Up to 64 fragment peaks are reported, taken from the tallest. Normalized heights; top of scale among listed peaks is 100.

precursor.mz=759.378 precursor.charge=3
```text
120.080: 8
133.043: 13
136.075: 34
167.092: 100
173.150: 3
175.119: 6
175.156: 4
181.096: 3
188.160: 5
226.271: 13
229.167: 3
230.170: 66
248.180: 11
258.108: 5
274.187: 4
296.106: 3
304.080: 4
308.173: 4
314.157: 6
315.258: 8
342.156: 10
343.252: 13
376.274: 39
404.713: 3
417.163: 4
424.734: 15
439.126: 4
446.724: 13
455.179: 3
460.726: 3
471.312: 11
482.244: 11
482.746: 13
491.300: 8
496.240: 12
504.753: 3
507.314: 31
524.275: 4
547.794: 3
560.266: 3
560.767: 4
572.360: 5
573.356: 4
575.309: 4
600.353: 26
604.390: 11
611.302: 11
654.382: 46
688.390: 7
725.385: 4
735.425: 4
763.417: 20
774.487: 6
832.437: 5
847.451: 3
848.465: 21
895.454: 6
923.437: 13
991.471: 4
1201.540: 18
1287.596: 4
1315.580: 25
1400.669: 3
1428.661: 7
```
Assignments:
mz,ion
376.274,y1 +K(+229.16)
507.314,y2 +M
654.382,y3 +F
848.465,y4 +H(+57.02)
424.734,y4(2+)
343.252,b1 +(+229.16)-I
471.312,b2 +Q
600.353,b3 +E
763.417,b4 +Y
1201.540,b7 +C(+57.02)YD
1315.580,b8 +N
1428.661,b9 +I
315.258,a1
572.360,a3
735.425,a4
1400.669,a9
258.108,internal-QE
308.173,internal-IH(+57.02)
314.157,internal-H(+57.02)F-28
342.156,internal-H(+57.02)F
439.126,internal-C(+57.02)YD
120.080,imm F
133.043,imm C(cam)
136.075,imm Y
230.170,tag ion
Best candidate: (+229.16)-IQEYC(+57.02)YDNIH(+57.02)FMK(+229.16)
Estimated probability: 90%
Mods: a TMT 6/10/11-plex tag on the N-terminus, carbamidomethylation on C5, carbamidomethylation on H10 and a TMT 6/10/11-plex tag on K13 | Theoretical neutral mass: 2275.1171 Da | Matched intensity: 58% | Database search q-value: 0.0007 | Taxon: Homo sapiens | Observed mass: 2275.112 Da

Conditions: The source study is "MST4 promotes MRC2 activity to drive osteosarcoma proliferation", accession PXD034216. Biological source: Homo sapiens. Sample conditions: strain: SaOS-2; material: osteosarcoma cells; tmt mix: MST4 overexpression and empty vector control, three replicates each. Digest: trypsin. Acquisition details: instrument Orbitrap Fusion, fragmentation HCD.